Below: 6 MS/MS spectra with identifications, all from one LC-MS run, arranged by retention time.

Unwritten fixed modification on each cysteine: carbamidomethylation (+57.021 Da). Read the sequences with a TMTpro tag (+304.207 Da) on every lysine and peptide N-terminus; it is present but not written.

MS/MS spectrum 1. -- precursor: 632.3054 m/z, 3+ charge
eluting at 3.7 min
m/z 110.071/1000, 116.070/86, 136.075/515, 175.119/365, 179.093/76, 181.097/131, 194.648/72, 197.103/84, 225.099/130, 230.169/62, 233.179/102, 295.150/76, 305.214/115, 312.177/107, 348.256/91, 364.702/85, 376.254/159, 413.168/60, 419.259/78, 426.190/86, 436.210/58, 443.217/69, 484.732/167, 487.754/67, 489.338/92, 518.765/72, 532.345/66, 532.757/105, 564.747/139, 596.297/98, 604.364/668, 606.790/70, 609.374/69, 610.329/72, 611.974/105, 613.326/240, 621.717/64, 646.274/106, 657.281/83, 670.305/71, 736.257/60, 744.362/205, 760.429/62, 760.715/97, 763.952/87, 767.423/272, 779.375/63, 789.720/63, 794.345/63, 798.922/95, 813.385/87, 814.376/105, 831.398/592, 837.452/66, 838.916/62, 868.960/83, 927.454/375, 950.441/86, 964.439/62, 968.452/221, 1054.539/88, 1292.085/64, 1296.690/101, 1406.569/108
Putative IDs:
- ALDYCHSMGIMHR	confident
Molecular formula: C74[13C]7H128N22[15N]2O22S3; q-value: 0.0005; Observed mass: 1893.894 Da; Order not shown by the fragments: none
Fragment annotation: y1 175.119 | y2 312.177 | y3 443.217 | y5 613.326 | y6 744.362 | y7 831.398 | y8 968.452 | y8++ 484.732 | y9++ 564.747 | y10++ 646.274 | y11 1406.569 | b1 376.254 | b2 489.338 | b3 604.364 | b4 767.423 | b5 927.454 | b6++ 532.757 | b9++ 670.305 | y2-NH3 295.150 | y3-NH3 426.190 | y5-NH3 596.297 | y7-H2O 813.385 | y7-NH3 814.376 | y8-H2O 950.441 | a1 348.256 | int HS-CO 197.103 | int HS 225.099 | immonium H 110.071 | immonium Y 136.075 | whole tag 305.214

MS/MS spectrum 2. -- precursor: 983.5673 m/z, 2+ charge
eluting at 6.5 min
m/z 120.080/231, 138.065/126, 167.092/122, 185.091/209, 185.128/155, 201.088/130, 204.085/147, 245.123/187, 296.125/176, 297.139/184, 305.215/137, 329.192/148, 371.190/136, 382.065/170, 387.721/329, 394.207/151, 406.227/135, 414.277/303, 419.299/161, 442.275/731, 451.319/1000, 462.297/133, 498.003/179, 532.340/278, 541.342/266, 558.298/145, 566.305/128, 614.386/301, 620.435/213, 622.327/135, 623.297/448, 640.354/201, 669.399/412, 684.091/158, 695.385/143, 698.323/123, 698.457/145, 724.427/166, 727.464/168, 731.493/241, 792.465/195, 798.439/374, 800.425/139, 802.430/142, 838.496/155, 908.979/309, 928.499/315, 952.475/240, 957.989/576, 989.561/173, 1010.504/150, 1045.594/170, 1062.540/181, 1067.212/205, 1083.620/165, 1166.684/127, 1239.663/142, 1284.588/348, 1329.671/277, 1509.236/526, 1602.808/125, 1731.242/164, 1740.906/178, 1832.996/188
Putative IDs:
- HVQELAEQLYK	confident
Molecular formula: C77[13C]14H146N18[15N]4O25; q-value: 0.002; Observed mass: 1965.120 Da; Order not shown by the fragments: L5-Q8
Fragment annotation: y1 451.319 | y2 614.386 | y3 727.464 | b1 442.275 | b2 541.342 | b3 669.399 | b4 798.439 | b8 1239.663 | y4-NH3 838.496 | y8-H2O++ 640.354 | a1 414.277 | int QEL 371.190 | whole tag 305.215

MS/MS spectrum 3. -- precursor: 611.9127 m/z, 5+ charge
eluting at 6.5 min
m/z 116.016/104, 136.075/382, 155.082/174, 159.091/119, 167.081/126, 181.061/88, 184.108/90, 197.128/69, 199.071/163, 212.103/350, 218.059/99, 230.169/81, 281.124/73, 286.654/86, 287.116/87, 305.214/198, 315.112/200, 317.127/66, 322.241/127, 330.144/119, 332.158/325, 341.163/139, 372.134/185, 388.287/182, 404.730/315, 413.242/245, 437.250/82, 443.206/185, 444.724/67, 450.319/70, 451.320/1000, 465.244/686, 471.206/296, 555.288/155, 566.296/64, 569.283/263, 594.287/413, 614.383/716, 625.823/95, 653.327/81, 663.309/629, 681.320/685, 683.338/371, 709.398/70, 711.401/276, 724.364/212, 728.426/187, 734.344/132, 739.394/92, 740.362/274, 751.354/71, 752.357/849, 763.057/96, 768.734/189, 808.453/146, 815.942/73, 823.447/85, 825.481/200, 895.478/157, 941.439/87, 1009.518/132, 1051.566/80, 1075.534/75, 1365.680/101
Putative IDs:
- CESAPGCGVWQRPVIDNPNYK	fairly confident
Molecular formula: C121[13C]14H209N33[15N]4O39S2; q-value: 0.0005; Observed mass: 3054.527 Da; Order not shown by the fragments: P5-N17
Fragment annotation: y1 451.320 | y2 614.383 | y3 728.426 | y4 825.481 | y4++ 413.242 | y17+++ 768.734 | b1 465.244 | b2 594.287 | b3 681.320 | b4 752.357 | y3-NH3 711.401 | y4-NH3 808.453 | y4-NH3++ 404.730 | y11-NH3++ 815.942 | b3-H2O 663.309 | b4-H2O 734.344 | a1 437.250 | a2 566.296 | a3 653.327 | a4 724.364 | int PG 155.082 | int NP-CO 184.108 | int PV 197.128 | int NP 212.103 | int GC 218.059 | int PGC 315.112 | int CGV 317.127 | int PGCG 372.134 | immonium Y 136.075 | immonium W 159.091 | whole tag 305.214

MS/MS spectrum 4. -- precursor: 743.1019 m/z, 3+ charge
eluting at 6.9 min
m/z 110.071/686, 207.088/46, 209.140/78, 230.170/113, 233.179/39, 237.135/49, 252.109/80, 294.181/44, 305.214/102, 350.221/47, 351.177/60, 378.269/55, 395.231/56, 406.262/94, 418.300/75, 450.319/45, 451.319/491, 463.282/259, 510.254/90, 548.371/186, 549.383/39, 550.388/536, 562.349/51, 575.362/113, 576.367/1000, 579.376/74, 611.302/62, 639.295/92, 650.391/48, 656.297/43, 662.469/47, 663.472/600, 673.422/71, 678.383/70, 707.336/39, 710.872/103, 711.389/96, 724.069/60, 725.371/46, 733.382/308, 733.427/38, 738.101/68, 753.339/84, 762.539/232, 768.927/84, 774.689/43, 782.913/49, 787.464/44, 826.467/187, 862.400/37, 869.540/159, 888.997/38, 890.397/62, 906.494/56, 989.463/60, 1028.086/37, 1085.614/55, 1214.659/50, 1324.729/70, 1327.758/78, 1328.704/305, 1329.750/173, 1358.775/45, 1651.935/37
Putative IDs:
- TGLPPVTDENHVIVK	confident
Molecular formula: C88[13C]14H169N21[15N]4O29; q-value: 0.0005; Observed mass: 2226.284 Da; Order not shown by the fragments: P5-V6, T7-D8
Fragment annotation: y1 451.319 | y2 550.388 | y3 663.472 | y4 762.539 | y12 1651.935 | y12++ 826.467 | b1 406.262 | b2 463.282 | b3 576.367 | b4 673.422 | b6 869.540 | b8 1085.614 | b9 1214.659 | b10 1328.704 | b11++ 733.382 | b12++ 782.913 | b14++ 888.997 | a1 378.269 | a3 548.371 | int HV-CO 209.140 | int HV 237.135 | int NH 252.109 | int PPV 294.181 | int HVI 350.221 | int NHV 351.177 | int PPVT 395.231 | int PPVTD 510.254 | int PPVTDE 639.295 | immonium H 110.071 | whole tag 305.214

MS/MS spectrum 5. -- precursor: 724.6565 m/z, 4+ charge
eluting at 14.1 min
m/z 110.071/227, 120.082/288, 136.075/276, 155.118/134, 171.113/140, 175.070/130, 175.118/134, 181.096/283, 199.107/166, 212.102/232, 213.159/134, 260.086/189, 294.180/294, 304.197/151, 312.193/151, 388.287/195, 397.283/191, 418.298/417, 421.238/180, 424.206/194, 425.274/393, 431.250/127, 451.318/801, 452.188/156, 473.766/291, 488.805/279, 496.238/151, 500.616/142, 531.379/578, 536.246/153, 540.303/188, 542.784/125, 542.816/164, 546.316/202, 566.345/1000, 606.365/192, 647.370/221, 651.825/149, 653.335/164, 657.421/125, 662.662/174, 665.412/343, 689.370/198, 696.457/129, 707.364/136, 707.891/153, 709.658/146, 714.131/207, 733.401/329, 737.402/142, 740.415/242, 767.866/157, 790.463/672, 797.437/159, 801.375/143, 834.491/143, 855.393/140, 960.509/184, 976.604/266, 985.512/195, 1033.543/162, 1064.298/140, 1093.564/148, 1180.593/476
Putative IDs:
- LISGDSSSEPTLLLSDPTLVDK	fairly confident
Molecular formula: C115[13C]14H217N25[15N]4O44; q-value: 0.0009; Observed mass: 2894.597 Da; Order not shown by the fragments: S3-D5, S6-E9, P10-S15, P17-L19
Fragment annotation: y1 451.318 | y2 566.345 | y3 665.412 | y6 976.604 | y6++ 488.805 | y7++ 546.316 | b1 418.298 | b2 531.379 | b5 790.463 | b9 1180.593 | b4-H2O 657.421 | b8-H2O 1033.543 | int SGD 260.086 | int PTL-H2O 294.180 | int PTL 312.193 | int PTLL 425.274

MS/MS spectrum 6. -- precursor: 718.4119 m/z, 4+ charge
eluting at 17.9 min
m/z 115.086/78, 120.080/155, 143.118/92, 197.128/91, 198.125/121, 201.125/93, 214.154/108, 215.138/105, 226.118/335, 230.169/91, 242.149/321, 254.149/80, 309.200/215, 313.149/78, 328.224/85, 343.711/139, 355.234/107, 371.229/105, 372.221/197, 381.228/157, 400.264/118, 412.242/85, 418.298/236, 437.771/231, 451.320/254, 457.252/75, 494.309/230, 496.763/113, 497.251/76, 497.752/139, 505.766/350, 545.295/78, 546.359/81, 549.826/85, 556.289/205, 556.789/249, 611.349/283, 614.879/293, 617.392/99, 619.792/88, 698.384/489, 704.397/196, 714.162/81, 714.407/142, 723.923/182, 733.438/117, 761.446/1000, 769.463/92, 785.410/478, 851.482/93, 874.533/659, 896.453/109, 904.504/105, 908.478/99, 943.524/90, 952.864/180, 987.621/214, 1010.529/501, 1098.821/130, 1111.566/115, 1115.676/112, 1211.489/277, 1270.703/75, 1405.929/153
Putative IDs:
- IQASGILQLFASLLTPQSSCK	confident
Molecular formula: C116[13C]14H218N28[15N]4O37S; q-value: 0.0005; Observed mass: 2869.618 Da; Order not shown by the fragments: S4-G5, L9-L14, P16-Q17
Fragment annotation: y1 451.320 | y2 611.349 | y3 698.384 | y4 785.410 | y6 1010.529 | y6++ 505.766 | y7 1111.566 | y7++ 556.289 | b1 418.298 | b2 546.359 | b3 617.392 | b5 761.446 | b6 874.533 | b7 987.621 | b8 1115.676 | y5-NH3 896.453 | y6-H2O++ 496.763 | y6-NH3++ 497.251 | prec-NH3++++ 714.162 | int LT-H2O 197.128 | int PQ-CO 198.125 | int SL 201.125 | int LQ-CO 214.154 | int LT 215.138 | int PQ 226.118 | int LQ 242.149 | int PQS 313.149 | int LLT 328.224 | int ILQ 355.234 | int SGIL 371.229 | immonium F 120.080 | y7++ M+1 556.789 | prec-NH3++++ M+1 714.407

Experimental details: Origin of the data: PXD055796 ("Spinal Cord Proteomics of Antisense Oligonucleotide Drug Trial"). Material from Homo sapiens was analysed. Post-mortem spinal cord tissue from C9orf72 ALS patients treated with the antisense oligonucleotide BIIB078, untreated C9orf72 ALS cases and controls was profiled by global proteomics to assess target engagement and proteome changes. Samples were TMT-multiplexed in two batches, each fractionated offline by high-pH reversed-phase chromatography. Conditions of this sample: run type: fraction series; material: spinal cord tissue; extract: high-pH reversed-phase peptide fraction; fraction: 87. The peptides result from digestion with trypsin. Spectra were acquired by HCD fragmentation; the instrument was Orbitrap Astral.